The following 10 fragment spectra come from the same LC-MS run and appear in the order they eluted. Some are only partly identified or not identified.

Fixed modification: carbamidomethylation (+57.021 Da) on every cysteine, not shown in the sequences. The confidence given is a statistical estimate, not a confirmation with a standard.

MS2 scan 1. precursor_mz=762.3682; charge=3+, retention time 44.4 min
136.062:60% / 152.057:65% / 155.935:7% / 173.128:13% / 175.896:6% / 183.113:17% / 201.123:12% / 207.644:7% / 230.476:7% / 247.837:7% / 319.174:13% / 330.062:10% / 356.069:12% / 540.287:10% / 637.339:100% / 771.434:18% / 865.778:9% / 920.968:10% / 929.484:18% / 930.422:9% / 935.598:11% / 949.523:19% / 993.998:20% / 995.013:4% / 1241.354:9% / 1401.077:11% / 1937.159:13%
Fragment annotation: y5 (540.287), y6 +P (637.339), y6²⁺ (319.174), y9 +PSK (949.523), y18²⁺ (920.968), b2 +VT (201.123), y15-H2O²⁺ (771.434), y19-H3PO4²⁺ (929.484), y20-H3PO4²⁺ (993.998), b2-H2O (183.113), a2 (173.128)
Proposed peptides:
1. VTEN[+0.9840]GGS[+79.9663]PQGIKSPSKPPGPNR [0.90]
Modifications: deamidation on N4 and phosphorylation on S7; Precursor mass error: -0.9 ppm; Intensity explained: 50%; Backbone bonds with an ion: 5 of 21

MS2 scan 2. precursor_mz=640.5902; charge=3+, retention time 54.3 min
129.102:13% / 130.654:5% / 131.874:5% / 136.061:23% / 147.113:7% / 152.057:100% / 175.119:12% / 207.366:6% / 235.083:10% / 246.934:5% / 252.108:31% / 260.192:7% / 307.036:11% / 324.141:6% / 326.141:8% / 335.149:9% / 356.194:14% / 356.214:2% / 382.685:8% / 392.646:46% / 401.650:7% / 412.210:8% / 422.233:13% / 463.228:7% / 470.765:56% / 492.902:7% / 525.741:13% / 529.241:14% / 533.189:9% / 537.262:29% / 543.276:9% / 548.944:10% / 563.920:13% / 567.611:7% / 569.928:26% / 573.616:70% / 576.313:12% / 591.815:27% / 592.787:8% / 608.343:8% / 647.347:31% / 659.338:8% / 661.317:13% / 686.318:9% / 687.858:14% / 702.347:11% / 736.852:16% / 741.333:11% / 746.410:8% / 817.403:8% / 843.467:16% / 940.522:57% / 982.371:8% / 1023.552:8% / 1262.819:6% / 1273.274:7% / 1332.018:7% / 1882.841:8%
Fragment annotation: y1 +R (175.119), y4 +NSS (463.228), y5 +L (576.313), y6 +A (647.347), y7 +V (746.410), y8 +P (843.467), y8²⁺ (422.233), y9 +P (940.522), y9²⁺ (470.765), b2 +NH (252.108), y10-H3PO4 (1023.552), y13-H3PO4²⁺ (702.347), b2-NH3 (235.083)
Proposed peptides:
1. NHS[+79.9663]GS[+79.9663]RT[+79.9663]PPVALNSSR [0.98]
Modifications: phosphorylation on S3, phosphorylation on S5 and phosphorylation on T7; Precursor mass error: -0.1 ppm; Intensity explained: 29%; Backbone bonds with an ion: 8 of 15

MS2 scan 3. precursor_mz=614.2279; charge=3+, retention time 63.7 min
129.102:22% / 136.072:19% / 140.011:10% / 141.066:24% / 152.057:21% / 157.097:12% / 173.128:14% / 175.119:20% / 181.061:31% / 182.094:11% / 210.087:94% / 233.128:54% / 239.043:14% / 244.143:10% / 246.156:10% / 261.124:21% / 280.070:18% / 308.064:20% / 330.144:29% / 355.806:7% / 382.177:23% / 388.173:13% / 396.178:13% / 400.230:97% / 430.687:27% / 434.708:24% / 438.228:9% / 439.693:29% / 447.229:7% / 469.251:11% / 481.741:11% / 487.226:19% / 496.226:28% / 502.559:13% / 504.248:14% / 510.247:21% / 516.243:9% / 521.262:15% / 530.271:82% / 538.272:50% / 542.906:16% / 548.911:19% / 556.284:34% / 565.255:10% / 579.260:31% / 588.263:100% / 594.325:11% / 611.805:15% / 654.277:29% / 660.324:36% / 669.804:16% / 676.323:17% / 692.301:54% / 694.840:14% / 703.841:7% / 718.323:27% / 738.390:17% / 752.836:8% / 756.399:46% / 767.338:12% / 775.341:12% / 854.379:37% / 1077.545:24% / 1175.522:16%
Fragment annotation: y1 +R (175.119), y3 +PQ (400.230), y6 +LSS[+79.9663] (767.338), y7 +S (854.379), y8²⁺ +H (496.226), y10 +PS (1175.522), y10²⁺ (588.263), y12²⁺ +PY (718.323), b2 +S[+79.9663]A (239.043), y4-H3PO4 (469.251), y5-H3PO4 (556.284), y7-H3PO4 (756.399), y8-H3PO4²⁺ (447.229), y10-H3PO4 (1077.545), y10-H2O²⁺ (579.260), y13-H3PO4²⁺ (752.836), b2-H3PO4 (141.066), b3-H3PO4 (308.064), a1 (140.011)
Proposed peptides:
1. S[+79.9663]AS[+79.9663]PYPSHSLSS[+79.9663]PQR [0.95]
Modifications: phosphorylation on S1, phosphorylation on S3 and phosphorylation on S12; Precursor mass error: -0.7 ppm; Intensity explained: 36%; Backbone bonds with an ion: 8 of 14

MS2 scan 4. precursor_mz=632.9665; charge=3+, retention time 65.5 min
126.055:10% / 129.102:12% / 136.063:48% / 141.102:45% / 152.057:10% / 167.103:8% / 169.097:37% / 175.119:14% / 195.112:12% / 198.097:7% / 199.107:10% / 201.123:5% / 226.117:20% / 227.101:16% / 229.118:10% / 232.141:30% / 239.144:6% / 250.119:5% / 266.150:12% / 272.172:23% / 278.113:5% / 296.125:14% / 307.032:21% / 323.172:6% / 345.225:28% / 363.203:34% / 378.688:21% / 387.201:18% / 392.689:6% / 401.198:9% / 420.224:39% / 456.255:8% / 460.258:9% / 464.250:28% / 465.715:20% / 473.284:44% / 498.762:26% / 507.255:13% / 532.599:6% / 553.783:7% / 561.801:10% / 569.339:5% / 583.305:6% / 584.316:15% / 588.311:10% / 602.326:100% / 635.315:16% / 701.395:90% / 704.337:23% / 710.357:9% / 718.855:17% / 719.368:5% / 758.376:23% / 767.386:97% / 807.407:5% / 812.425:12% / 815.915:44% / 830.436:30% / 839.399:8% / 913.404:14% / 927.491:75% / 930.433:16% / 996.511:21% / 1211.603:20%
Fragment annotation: y1 +R (175.119), y2 +G (232.141), y3 +L (345.225), y4 +Q (473.284), y5 +E (602.326), y6 +V (701.395), y7 +E (830.436), y8 +P (927.491), y8²⁺ (464.250), b2 +PA (169.097), b3 +P (266.150), b4 +P (363.203), b5 +P (460.258), b6 +Q (588.311), y4-NH3 (456.255), y5-H2O (584.316), y7-H2O (812.425), y9-H3PO4 (996.511), y9-H3PO4²⁺ (498.762), y11-H3PO4 (1211.603), y13-H3PO4²⁺ (718.855), y14-H3PO4²⁺ (767.386), y15-H3PO4²⁺ (815.915), a2 (141.102), int. PP (195.112), int. PE-CO (199.107), int. EV-CO (201.123), int. PQ (226.117), int. PE (227.101), int. EV (229.118), int. PPQ (323.172), int. PPPQ (420.224), int. PPPQS (507.255), int. PPPQSQ (635.315)
Proposed peptides:
1. PAPPPQSQS[+79.9663]PEVEQLGR [0.98]
Modifications: phosphorylation on S9; Precursor mass error: -0.1 ppm; Intensity explained: 72%; Backbone bonds with an ion: 13 of 16

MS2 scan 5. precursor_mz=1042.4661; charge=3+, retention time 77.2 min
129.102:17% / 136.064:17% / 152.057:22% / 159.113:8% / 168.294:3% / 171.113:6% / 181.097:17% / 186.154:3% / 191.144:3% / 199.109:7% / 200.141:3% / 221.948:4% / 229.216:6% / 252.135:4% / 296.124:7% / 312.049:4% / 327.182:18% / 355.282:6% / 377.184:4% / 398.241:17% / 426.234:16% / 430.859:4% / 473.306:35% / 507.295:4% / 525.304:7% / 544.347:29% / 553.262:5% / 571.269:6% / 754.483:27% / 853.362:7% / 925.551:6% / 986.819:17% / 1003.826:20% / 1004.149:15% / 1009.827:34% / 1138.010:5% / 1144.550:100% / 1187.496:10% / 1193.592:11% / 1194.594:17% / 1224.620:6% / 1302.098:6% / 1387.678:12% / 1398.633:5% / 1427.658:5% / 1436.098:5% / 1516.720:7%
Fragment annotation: y4 (473.306), y5 +A (544.347), y7 +PI (754.483), y9 +GN (925.551), b2 +PT (199.109), b5 +AGV (426.234), b6 +V (525.304), y1-H2O (129.102), y12-H3PO4 (1224.620), y13-H3PO4 (1387.678), y14-H3PO4 (1516.720), b2-H2O (181.097), b3-H2O (252.135), b6-H2O (507.295), a2 (171.113), a5 (398.241)
Proposed peptides:
1. PTAGVVQEEEEDNLEYDS[+79.9663]DGNPIAPTKK [0.90]
Modifications: phosphorylation on S18; Precursor mass error: +0.1 ppm; Intensity explained: 36%; Backbone bonds with an ion: 7 of 27

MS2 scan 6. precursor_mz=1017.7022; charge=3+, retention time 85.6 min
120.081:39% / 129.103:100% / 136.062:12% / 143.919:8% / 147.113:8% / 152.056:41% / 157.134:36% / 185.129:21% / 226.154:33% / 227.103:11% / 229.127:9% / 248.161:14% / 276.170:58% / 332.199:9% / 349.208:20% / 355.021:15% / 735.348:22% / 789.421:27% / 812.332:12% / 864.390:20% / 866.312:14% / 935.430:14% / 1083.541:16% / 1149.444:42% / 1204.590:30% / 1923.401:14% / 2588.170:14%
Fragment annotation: y1 +K (147.113), y2 +T (248.161), y3 +T (349.208), y6 +EEQ (735.348), y7 +E (864.390), y8 +A (935.430), b2 +AL (185.129), b3 +F (332.199), y1-H2O (129.103), a2 (157.134), Imm-F (120.081)
Proposed peptides:
1. ALFKPPEDS[+79.9663]QDDES[+79.9663]DS[+79.9663]DAEEEQTTK [0.75]
2. anything else [0.25]

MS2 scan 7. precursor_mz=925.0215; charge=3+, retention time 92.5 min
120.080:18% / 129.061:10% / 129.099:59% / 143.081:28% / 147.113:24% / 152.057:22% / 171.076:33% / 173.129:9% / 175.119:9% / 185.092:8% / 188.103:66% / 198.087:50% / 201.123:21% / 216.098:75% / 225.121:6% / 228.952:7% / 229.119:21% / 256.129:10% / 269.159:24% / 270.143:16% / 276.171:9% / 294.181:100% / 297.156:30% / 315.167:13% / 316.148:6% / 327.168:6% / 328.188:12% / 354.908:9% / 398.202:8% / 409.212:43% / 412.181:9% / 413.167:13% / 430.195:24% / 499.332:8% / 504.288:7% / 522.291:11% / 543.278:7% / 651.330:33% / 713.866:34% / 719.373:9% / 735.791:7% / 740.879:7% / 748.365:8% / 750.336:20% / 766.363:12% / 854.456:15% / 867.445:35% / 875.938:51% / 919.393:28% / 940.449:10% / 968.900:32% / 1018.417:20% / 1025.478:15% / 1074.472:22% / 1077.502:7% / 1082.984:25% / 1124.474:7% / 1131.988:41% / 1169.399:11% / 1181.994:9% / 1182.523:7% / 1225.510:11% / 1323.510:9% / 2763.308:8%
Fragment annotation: y1 +K (147.113), y2 +F (294.181), y3 +D (409.212), y4 +I (522.291), y5 +E (651.330), y6 +D (766.363), b2 +NT (216.098), b3 +V (315.167), b4 +D (430.195), b5 +L (543.278), y2-H2O (276.171), b2-H2O (198.087), b3-H2O (297.156), b4-H2O (412.181), b4-NH3 (413.167), a2 (188.103), int. TV-CO (173.129), int. TV (201.123), int. DL (229.119), int. TVD (316.148), int. VDL (328.188), Imm-F (120.080)
Proposed peptides:
1. NTVDLVTTCHIHS[+79.9663]S[+79.9663]S[+79.9663]DDEIDFK [0.35]
2. NTVDLVT[+79.9663]T[+79.9663]CHIHS[+79.9663]SSDDEIDFK [0.15]
3. NTVDLVTT[+79.9663]CHIHS[+79.9663]S[+79.9663]SDDEIDFK [0.10]
4. NTVDLVT[+79.9663]T[+79.9663]CHIHSS[+79.9663]SDDEIDFK [0.05]
5. anything else [0.35]

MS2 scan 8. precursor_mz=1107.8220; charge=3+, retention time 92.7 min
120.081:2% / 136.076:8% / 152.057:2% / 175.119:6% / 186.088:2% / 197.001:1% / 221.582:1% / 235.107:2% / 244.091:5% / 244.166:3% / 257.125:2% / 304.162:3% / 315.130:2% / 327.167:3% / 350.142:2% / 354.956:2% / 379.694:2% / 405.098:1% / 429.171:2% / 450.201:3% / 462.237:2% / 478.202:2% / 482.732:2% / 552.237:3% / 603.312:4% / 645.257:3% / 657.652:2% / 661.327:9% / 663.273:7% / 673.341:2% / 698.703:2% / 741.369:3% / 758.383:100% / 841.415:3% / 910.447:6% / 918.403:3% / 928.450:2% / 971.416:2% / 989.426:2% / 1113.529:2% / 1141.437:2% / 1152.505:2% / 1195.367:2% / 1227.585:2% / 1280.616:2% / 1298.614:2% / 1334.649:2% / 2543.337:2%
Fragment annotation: y1 +R (175.119), y2 +E (304.162), y5 +PPY (661.327), y6 +P (758.383), y6²⁺ (379.694), b2 +AY (235.107), b7 (663.273), b10 +PSA (918.403), b11 +A (989.426), b12 +Y (1152.505), y3-NH3 (450.201), y7-H3PO4 (841.415), y8-H3PO4 (928.450), y10-H3PO4 (1113.529), y11-H3PO4 (1227.585), y12-H3PO4 (1298.614), b7-H2O (645.257), b11-H2O (971.416), int. GQ (186.088), int. DGA (244.091), int. AGQ (257.125), int. PSAA (327.167), int. PSAAYL (603.312), Imm-Y (136.076)
Proposed peptides:
1. AYDGAGQPSAAYLSMSQGAVANANST[+79.9663]PPPYER [0.70]
2. AYDGAGQPSAAYLSMSQGAVANANS[+79.9663]TPPPYER [0.15]

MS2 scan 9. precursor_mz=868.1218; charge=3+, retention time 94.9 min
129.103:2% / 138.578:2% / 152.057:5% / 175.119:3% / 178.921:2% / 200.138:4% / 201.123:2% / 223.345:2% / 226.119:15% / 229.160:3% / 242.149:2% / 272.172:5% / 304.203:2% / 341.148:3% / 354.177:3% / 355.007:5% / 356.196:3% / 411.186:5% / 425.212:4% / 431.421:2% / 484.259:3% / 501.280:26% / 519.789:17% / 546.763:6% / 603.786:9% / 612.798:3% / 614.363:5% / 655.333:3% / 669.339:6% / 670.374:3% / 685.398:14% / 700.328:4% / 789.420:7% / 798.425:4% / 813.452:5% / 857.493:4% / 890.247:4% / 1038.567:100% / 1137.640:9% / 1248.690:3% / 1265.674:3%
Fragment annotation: y1 +R (175.119), y4 +PTQ (501.280), y5 +L (614.363), y6 +A (685.398), y7 +Q (813.452), y9 +PQ (1038.567), y9²⁺ (519.789), y10 +V (1137.640), y11 +Q (1265.674), b11²⁺ (612.798), b12²⁺ +I (669.339), y4-NH3 (484.259), y11-NH3 (1248.690), b7-H3PO4 (670.374), b8-H3PO4 (798.425), b10-H2O²⁺ (546.763), b11-H2O²⁺ (603.786), int. PQ (226.119), int. LQ (242.149), int. PQQ (354.177), int. NIQ (356.196), int. PQQA (425.212)
Proposed peptides:
1. PGHVS[+79.9663]PLQLTNIQVPQQALPTQR [0.98]
Modifications: phosphorylation on S5; Precursor mass error: +0.3 ppm; Intensity explained: 78%; Backbone bonds with an ion: 9 of 22

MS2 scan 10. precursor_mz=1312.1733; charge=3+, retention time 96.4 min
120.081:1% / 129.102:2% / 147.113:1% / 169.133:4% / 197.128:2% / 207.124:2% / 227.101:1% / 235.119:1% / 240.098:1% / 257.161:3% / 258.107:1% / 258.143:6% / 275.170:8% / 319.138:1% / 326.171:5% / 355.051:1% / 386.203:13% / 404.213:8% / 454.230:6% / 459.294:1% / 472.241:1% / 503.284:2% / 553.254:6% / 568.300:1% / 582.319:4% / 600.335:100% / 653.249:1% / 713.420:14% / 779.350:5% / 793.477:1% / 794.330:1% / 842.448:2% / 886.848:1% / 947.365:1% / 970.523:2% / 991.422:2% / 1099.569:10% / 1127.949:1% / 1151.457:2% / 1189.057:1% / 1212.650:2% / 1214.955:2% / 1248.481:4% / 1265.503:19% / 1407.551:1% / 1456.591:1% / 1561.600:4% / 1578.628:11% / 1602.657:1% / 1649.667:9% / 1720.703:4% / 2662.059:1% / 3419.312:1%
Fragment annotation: y1 +K (147.113), y2 +Q (275.170), y3 +E (404.213), y4 +V (503.284), y5 +P (600.335), y6 +I (713.420), y8 +QE (970.523), y9 +E (1099.569), y10 +I (1212.650), b3 +NGF (319.138), b5 +PH (553.254), b7 +PE (779.350), b9 +PD (991.422), b10 +C (1151.457), b11 +N (1265.503), b14 +PSE (1578.628), b15 +A (1649.667), b16 +A (1720.703), y1-H2O (129.102), y2-H2O (257.161), y2-NH3 (258.143), y3-H2O (386.203), y5-H2O (582.319), y14-NH3²⁺ (886.848), b11-NH3 (1248.481), b14-NH3 (1561.600), int. PV-CO (169.133), int. PV (197.128), int. PH-CO (207.124), int. PE (227.101), int. PH (235.119), int. EQ-H2O (240.098), int. EQ (258.107), int. PVE (326.171), int. PVEQ (454.230), Imm-F (120.081)
Proposed peptides:
1. NGFPHPEPDCNPSEAAS[+79.9663]EES[+79.9663]NS[+79.9663]EIEQEIPVEQK [0.90]
Modifications: phosphorylation on S17, phosphorylation on S20 and phosphorylation on S22; Precursor mass error: -0.6 ppm; Intensity explained: 92%; Backbone bonds with an ion: 18 of 32

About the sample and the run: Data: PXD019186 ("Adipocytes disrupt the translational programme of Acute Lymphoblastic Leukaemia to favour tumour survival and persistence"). Taxon: Homo sapiens. Sample conditions: strain: Nalm-6; material: leukaemia cells isolated from co-culture; health: acute lymphoblastic leukaemia; medium: RPMI 1640 with 10% FBS; extract: phosphopeptides (TiO2 enrichment). The protein sample was treated with trypsin for digestion. The spectra were recorded on Q Exactive.